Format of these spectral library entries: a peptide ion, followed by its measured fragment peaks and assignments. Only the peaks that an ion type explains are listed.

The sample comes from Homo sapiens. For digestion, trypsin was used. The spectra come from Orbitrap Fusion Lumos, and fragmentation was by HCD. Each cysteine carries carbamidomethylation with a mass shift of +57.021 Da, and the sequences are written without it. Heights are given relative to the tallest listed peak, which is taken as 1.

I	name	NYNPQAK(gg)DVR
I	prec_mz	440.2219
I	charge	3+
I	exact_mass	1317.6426
136.0753 (0.54) [imm(Y)]
175.1184 (0.26) [y1]
250.1175 (0.36) [a2]
274.1869 (1.00) [y2]
389.2126 (0.16) [y3]
464.2571 (0.21) [y7^2]
464.7543 (0.22) [y7^2 isotope]
702.3935 (0.27) [y5]
927.4932 (0.24) [y7]
//
Confidence: 0.99

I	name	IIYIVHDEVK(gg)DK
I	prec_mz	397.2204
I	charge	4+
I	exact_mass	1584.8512
136.0754 (1.00) [imm(Y)]
147.1123 (0.13) [y1]
199.1803 (0.63) [a2]
227.1767 (0.11) [b2]
244.1295 (0.09) [y2-H2O]
262.1397 (0.20) [y2]
350.2195 (0.07) [internal-IVH]
481.2058 (0.09) [internal-VHDE]
492.7432 (0.47) [y7^2]
504.2812 (0.24) [y3]
541.7960 (0.05) [b9^2]
542.2787 (0.20) [y8^2]
598.8168 (0.11) [y9^2]
680.3478 (0.11) [y10^2]
732.3923 (0.06) [y5]
847.4168 (0.34) [y6]
984.4761 (0.21) [y7]
//
Confidence: 0.99